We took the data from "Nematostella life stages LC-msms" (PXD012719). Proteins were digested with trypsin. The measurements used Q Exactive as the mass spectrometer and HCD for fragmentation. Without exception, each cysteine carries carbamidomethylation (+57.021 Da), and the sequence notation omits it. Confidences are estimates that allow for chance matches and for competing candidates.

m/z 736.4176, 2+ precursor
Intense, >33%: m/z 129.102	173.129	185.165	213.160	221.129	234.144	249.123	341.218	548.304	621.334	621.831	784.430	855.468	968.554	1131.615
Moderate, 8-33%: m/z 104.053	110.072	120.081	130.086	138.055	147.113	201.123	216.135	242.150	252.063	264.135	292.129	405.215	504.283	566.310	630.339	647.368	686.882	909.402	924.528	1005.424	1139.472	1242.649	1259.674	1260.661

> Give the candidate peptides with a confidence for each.
VIQYLAHVSGGISK
Match probability: 99%
Other candidates: none close

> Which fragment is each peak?
a(2)	185.165
b(3)	341.218
y(9)	855.468
y(12)-NH3²⁺	621.831
y(8)	784.430
y(6)	548.304
y(11)	1131.615
y(2)	234.144
int(IS-CO)	173.129
y(1)-H2O	129.102
y(10)	968.554
y(12)-H2O²⁺	621.334
b(2)	213.160
y(7)	647.368
int(IS)	201.123
y(1)	147.113
b(4)	504.283
y(12)²⁺	630.339
int(IQ)	242.150
int(IQY)	405.215
y(12)	1259.674
y(13)²⁺	686.882
y(1)-NH3	130.086
int(QY)	292.129
y(11)²⁺	566.310
y(12)-NH3	1242.649
int(QY-CO)	264.135
imm(H)	110.072
b(8)	924.528
y(2)-H2O	216.135